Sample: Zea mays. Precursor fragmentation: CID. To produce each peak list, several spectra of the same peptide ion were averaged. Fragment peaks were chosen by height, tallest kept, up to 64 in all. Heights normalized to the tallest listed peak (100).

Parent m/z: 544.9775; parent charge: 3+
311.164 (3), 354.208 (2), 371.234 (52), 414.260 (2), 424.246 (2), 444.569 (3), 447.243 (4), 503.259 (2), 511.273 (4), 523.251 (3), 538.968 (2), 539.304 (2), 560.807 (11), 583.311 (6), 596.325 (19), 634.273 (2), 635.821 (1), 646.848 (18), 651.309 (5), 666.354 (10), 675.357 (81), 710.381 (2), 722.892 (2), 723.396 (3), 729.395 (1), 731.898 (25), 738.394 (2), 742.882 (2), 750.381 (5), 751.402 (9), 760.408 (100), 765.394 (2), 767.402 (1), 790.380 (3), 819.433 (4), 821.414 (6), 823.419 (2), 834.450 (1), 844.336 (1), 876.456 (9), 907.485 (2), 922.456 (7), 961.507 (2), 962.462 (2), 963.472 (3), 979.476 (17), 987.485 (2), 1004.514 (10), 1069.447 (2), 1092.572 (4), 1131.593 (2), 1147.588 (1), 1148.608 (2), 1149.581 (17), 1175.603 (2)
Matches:
1) IGLGTAVQGPRPDPVR	firm, 99%
Mods: none; Chemical formula: C71H121N23O21; Monoisotopic mass: 1631.9107 Da; Matched intensity: 77%; Bonds covered: 10 of 15; Order taken from the database: G9-R11, P12-D13, P14-R16
Fragment annotation:
  371.234 y3
  583.311 y5
  447.243 y8^2
  511.273 y9^2
  560.807 y10^2
  596.325 y11^2
  646.848 y12^2
  675.357 y13^2
  731.898 y14^2
  760.408 y15^2
  354.208 y3-NH3
  819.433 y7-NH3
  876.456 y8-NH3
  1004.514 y9-NH3
  666.354 y13-H2O^2
  722.892 y14-H2O^2
  751.402 y15-H2O^2
  424.246 b5-H2O
  723.396 b8-NH3
  538.968 precursor-H2O^3
  539.304 precursor-H2O^3 M+1